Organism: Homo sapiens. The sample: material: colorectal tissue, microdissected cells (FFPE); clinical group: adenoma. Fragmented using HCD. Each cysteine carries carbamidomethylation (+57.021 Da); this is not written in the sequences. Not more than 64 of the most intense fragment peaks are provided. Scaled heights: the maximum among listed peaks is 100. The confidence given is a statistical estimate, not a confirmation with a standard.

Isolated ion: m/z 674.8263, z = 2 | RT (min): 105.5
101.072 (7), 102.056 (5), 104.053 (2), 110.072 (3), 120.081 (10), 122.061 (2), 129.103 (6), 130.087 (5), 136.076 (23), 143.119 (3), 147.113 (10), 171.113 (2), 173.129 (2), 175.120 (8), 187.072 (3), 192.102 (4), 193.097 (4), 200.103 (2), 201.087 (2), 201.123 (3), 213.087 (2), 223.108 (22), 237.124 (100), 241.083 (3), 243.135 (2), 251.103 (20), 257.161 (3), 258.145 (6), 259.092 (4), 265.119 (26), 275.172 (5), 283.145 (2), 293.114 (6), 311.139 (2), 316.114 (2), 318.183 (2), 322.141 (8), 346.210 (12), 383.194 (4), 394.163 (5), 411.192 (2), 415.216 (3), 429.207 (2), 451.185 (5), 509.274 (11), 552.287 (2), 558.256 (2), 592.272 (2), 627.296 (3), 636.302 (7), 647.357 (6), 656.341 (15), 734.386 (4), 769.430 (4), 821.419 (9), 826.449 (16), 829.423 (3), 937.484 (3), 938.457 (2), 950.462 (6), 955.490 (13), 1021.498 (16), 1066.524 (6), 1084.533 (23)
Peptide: TYEEGLFYAQK
Probability correct: 99%
Modifications: none
Explained intensity: 68%
Organism: Homo sapiens
Precursor neutral mass: 1347.638 Da
Residues whose order the peaks leave open: T1-Y2
Marked peaks: 237.12 is a2, 265.12 is b2, 1084.53 is y9, 136.08 is imm(Y), 826.45 is y7, 656.34 is y5, 955.49 is y8, 346.21 is y3, 509.27 is y4, 147.11 is y1, 120.08 is imm(F), 101.07 is imm(Q), 293.11 is YE internal, 129.10 is y1-H2O, 1066.52 is y9-H2O, 258.15 is y2-NH3, 394.16 is b3, 102.06 is imm(E), 130.09 is y1-NH3, 275.17 is y2, 259.09 is EE internal, 769.43 is y6, 143.12 is GL-CO internal, 937.48 is y8-H2O, 257.16 is y2-H2O, 187.07 is EG internal, 241.08 is EE-H2O internal, 200.10 is AQ internal, 283.15 is FY-CO internal, 311.14 is FY internal, 318.18 is GLF internal, 316.11 is EEG internal, 171.11 is GL internal, 938.46 is y8-NH3